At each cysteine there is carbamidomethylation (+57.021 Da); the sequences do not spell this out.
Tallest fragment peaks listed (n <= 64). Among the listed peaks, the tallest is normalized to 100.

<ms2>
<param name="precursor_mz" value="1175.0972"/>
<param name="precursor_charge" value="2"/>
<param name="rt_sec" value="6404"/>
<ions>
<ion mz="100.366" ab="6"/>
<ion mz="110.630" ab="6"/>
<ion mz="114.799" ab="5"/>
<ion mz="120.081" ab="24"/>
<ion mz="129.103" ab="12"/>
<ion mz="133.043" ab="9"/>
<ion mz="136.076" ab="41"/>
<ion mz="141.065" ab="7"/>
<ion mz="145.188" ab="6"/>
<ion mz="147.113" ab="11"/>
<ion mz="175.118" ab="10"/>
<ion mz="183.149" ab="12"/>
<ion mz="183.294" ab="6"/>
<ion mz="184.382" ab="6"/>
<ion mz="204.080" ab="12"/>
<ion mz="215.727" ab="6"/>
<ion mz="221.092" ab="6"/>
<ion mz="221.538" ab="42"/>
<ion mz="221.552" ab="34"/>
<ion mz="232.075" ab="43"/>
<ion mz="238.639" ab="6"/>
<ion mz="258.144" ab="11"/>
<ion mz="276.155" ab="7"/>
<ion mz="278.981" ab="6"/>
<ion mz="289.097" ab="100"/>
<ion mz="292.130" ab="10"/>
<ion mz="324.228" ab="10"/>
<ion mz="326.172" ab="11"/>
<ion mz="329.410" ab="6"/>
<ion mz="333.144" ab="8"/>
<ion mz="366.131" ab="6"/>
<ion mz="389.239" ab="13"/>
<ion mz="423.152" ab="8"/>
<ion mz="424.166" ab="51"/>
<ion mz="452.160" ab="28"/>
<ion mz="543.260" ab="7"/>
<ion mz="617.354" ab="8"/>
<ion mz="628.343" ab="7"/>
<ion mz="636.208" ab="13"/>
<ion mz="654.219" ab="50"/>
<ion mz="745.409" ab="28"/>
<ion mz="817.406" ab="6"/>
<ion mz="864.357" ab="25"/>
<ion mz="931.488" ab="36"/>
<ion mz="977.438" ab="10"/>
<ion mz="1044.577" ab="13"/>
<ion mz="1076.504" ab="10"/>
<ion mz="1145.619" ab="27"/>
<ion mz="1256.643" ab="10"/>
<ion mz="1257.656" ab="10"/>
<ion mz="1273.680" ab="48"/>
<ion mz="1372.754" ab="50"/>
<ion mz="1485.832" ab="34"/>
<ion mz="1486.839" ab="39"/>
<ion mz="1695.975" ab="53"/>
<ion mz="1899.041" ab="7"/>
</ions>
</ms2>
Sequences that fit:
* CAGYSDPILVQTLWQDIIEK	0.99
Mods: only the fixed ones
Elemental formula: C106H165N25O33S
Theoretical neutral mass: 2348.1722 Da
Error: +3.2 ppm
Backbone bonds with an ion: 15 of 19
Source protein: Nuclear pore complex protein Nup155 (NUP155, O75694)
Organism: Homo sapiens
Precursor neutral mass: 2348.180 Da
Annotation: 129.10 -> y1-H2O, 133.04 -> a1, 136.08 -> immonium Y, 147.11 -> y1, 204.08 -> a2, 221.09 -> int(GY), 232.08 -> b2, 258.14 -> y2-H2O, 276.16 -> y2, 289.10 -> b3, 292.13 -> int(AGY), 324.23 -> int(PIL), 326.17 -> int(DPI), 366.13 -> int(YSD), 389.24 -> y3, 423.15 -> int(GYSD), 424.17 -> a4, 452.16 -> b4, 543.26 -> int(LWQD), 617.35 -> y5, 628.34 -> y10-H2O++, 636.21 -> b6-H2O, 654.22 -> b6, 745.41 -> y6, 864.36 -> b8, 931.49 -> y7, 977.44 -> b9, 1044.58 -> y8, 1076.50 -> b10, 1145.62 -> y9, 1256.64 -> y10-NH3, 1257.66 -> y10-NH3 isotope, 1273.68 -> y10, 1372.75 -> y11, 1485.83 -> y12, 1486.84 -> y12 isotope, 1695.98 -> y14

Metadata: The sample comes from Homo sapiens. Recorded for this sample: material: kidney tissue; method: LC-MS/MS, Q Exactive HF. Tandem mass spectra were obtained by HCD.